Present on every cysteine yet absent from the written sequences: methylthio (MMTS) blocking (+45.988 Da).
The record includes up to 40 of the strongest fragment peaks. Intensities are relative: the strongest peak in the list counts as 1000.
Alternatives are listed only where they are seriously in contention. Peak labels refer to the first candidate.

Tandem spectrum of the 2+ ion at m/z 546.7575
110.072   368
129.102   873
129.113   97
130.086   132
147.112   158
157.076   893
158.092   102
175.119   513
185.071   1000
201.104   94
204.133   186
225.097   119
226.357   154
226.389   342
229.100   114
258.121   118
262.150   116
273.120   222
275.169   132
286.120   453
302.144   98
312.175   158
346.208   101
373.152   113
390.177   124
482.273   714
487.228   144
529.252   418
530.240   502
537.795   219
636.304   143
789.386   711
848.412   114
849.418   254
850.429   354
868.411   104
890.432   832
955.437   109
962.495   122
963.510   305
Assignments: y1 = 175.12, y7 = 868.41, y8 = 955.44, b2 = 225.10, b4 = 487.23, y1-NH3 = 158.09, H immonium = 110.07, R immonium = 129.11
Sequence: HSVYDTTNR (0.90)
Mods: none
Matched intensity: 13%
Cleavages seen: 4 of 8
Neutral mass: 1091.500 Da
Order taken from the database: V3-Y4, D5-N8

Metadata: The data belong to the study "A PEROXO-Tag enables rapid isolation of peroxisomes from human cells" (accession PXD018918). Sample organism: Homo sapiens. Conditions of this sample: strain: HEK293T; material: whole-cell lysate; extract: none (whole-cell digest); pool: Control-PEROXO and HA-PEROXO cells combined, high pH fractionated. Protease: trypsin. MS instrument: Q Exactive HF-X.